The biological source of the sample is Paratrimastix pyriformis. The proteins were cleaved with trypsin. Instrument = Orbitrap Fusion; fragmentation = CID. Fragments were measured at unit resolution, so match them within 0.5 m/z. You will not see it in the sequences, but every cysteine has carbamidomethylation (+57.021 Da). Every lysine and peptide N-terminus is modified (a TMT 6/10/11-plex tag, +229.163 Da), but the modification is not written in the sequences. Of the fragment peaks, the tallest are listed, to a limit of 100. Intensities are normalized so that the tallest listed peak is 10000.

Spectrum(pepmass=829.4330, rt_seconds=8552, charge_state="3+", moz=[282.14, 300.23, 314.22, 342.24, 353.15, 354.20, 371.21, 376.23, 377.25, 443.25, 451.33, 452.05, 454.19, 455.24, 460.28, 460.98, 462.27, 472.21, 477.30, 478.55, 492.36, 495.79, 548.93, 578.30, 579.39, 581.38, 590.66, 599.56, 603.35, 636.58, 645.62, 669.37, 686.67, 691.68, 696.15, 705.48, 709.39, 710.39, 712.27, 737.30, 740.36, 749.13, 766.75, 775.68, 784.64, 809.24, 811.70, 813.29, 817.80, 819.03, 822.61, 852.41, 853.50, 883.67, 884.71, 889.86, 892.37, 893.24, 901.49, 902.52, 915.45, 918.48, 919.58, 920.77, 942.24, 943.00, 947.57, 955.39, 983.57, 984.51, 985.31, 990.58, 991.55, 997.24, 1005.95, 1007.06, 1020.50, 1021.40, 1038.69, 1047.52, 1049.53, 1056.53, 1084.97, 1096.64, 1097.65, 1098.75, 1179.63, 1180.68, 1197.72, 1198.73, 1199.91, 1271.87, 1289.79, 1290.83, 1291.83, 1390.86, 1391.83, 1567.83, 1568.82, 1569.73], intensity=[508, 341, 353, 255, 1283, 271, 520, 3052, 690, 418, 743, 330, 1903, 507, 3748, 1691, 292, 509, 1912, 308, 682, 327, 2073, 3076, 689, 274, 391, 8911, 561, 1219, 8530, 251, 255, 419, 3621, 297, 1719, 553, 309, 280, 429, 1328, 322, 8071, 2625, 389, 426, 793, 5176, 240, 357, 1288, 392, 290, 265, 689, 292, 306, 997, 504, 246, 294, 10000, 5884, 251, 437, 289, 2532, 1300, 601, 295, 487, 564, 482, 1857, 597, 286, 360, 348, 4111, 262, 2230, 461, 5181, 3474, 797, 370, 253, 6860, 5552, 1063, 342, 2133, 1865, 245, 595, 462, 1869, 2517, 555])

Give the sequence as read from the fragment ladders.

From precursor m/z 829.4330 and charge 3+, the neutral mass comes to 2485.277 Da.

The y series is read from the C-terminus and starts from water plus a proton (19.018):
y1 376.23: +357.21 = K(+229.16)
y2 477.30: +101.07 = T
y3 578.30: +101.00 = T
y4 709.39: +131.09 = M
y5 822.61: +113.22 = L/I
y6 919.58: +96.97 = P
y7 990.58: +71.00 = A
y? 1289.79: +299.21 = a gap, perhaps L/I + W
y? 1390.86: +101.07 = T
MH+ - last y ion: 1095.42 = residues not identified by this step

Starting from a proton (1.007), the b series reads from the N-terminus:
b2 462.27: +461.26 = a gap, perhaps M + T, after taking off the terminal +229.16
b4 737.30: +275.03 = a gap, perhaps C(+57.02) + D, or F + Q, or M(+15.99) + Q
b5 852.41: +115.11 = D
b6 983.57: +131.16 = M
b7 1096.64: +113.07 = L/I
b8 1197.72: +101.08 = T
b? 1567.83: +370.11 = residues not identified by this step

That gives {461.26}{275.03}DMLT{299.21}APLMTTK; these steps do not settle the rest. Any L could be I.

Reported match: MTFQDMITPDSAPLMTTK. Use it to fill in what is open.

461.26 Da is (tmt)-MT, whose residues add up to 461.251.
275.03 Da is FQ, whose residues add up to 275.127.
299.21 Da is PDS, whose residues add up to 299.112.
Calculated mass 2485.267 Da; observed 2485.277 Da.

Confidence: high
Assigned peaks:
  376.23 y1
  377.25 y1 isotope
  460.28 y6++ or y2-NH3
  462.27 b2
  477.30 y2
  548.93 b7++
  578.30 y3
  579.39 y3 isotope
  581.38 a3
  599.56 b8++
  636.58 y10-H2O++
  645.62 y10++
  696.15 y11++
  705.48 b10++
  709.39 y4
  710.39 y4 isotope
  737.30 b4
  749.13 b11++
  775.68 b12-H2O++
  784.64 b12++
  817.80 y13++
  822.61 y5
  852.41 b5
  853.50 b5 isotope
  901.49 y6-H2O
  902.52 y6-H2O isotope
  919.58 y6
  920.77 y6 isotope
  955.39 b15++ or a6
  983.57 b6
  984.51 b6 isotope
  990.58 y7
  1005.95 b16++
  1096.64 b7
  1097.65 b7 isotope
  1179.63 b8-H2O
  1197.72 b8
  1198.73 b8 isotope
  1289.79 y10
  1290.83 y10 isotope
  1390.86 y11
  1391.83 y11 isotope
  1567.83 b12